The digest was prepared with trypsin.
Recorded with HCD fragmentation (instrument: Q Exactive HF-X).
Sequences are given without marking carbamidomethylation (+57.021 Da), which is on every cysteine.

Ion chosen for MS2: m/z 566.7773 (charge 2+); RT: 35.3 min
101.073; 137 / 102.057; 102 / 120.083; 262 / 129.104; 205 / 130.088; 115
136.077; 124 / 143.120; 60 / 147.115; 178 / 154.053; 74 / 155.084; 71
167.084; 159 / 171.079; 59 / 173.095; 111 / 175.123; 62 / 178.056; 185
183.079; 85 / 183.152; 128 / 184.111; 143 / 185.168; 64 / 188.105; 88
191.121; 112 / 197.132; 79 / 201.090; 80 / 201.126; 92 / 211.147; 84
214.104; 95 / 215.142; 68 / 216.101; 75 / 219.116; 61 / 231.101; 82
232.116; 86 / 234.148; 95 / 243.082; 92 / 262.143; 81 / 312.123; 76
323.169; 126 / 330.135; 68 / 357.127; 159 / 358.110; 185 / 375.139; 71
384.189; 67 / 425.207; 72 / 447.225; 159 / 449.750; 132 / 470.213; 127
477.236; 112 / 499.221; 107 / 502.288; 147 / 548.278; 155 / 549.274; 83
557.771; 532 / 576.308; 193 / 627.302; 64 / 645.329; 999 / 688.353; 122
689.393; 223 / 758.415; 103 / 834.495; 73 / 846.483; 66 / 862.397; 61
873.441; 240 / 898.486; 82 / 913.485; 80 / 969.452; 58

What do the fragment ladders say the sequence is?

The precursor ion (m/z 566.7773, charge 2+) has a neutral mass of 1131.540 Da.

y ions, from the C-terminus, starting at water plus a proton (19.018):
y1 147.115: +128.097 = K
y2 262.143: +115.028 = D
y4 447.225: +185.082 = a gap that fits A + N, or G + Q (order open)
y5 548.278: +101.053 = T
y6 645.329: +97.051 = P
y7 758.415: +113.086 = L/I
y8 873.441: +115.026 = D
Last y -> MH+ (whole peptide): 259.11 = a gap that fits C(+57.02) + V, or M + Q (order open)

The steps fix [259.11]DLPT[185.082]DK, where a mass stands for residues that they leave open. Each L may be isoleucine.

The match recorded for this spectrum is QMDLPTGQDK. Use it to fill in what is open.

259.11: QM, 259.099 by calculation
185.082: GQ, 185.080 by calculation
Calculated mass 1131.523 Da; observed 1131.540 Da.

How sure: 0.99
Marked peaks: y6 645.33, precursor-H2O 2+ 557.77, y8 873.44, y1-H2O 129.10, b3-NH3 358.11, y1 147.12, y4 447.23, b3-H2O 357.13, y5 548.28, a1 101.07, int(LP-CO) 183.15, b4-H2O 470.21, y6 2+ 323.17, y1-NH3 130.09, int(PTGQD) 499.22, y7 758.42, b2-NH3 243.08, a2 232.12, int(LP) 211.15, y2 262.14, b3 375.14